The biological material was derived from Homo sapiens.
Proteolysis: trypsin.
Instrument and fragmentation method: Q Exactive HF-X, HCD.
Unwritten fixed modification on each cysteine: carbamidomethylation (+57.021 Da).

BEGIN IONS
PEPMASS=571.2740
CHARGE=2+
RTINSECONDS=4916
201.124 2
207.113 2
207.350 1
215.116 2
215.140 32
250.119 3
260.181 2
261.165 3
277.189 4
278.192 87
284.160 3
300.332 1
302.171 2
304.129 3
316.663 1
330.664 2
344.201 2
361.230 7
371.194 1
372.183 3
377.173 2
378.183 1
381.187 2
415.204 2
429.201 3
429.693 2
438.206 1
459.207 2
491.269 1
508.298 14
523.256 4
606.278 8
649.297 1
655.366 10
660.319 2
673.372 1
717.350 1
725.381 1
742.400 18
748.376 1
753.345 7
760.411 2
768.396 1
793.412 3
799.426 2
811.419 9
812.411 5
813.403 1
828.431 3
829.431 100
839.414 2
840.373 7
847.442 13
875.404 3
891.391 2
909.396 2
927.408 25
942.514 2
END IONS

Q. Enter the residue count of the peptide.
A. Length: 9 residues.

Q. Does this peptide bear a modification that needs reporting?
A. Yes. Mods: phosphorylation on T7 and a heavy SILAC label on R9.

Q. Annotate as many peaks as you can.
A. 278.192 y2+ +PR[Label:13C(6)] | 459.207 y3+ +T[Phospho] | 606.278 y4+ +F | 753.345 y5+ +F | 377.173 y5++ | 840.373 y6+ +S | 927.408 y7+ +S | 215.140 b2+ +TL | 302.171 b3+ +S | 260.181 y2-H2O+ | 261.165 y2-NH3+ | 361.230 y3-H3PO4+ | 508.298 y4-H3PO4+ | 655.366 y5-H3PO4+ | 742.400 y6-H3PO4+ | 829.431 y7-H3PO4+ | 909.396 y7-H2O+ | 942.514 y8-H3PO4+ | 284.160 b3-H2O+ | 371.194 b4-H2O+ | 201.124 int. LS

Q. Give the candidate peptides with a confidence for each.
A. TLSSFFT[Phospho]PR[Label:13C(6)]
P(correct): 0.99

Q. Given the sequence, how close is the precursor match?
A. The expected m/z is 571.2729, making the error +2.0 ppm.

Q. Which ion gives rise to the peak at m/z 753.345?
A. m/z 753.345 is labelled y5+, which refers to the last 5 residues (FFTPR), charge 1+.

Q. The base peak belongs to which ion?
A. m/z 829.431 corresponds to y7-H3PO4+, i.e. the last 7 residues (SSFFTPR), charge 1+ after loss of phosphoric acid.

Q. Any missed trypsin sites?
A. There are none.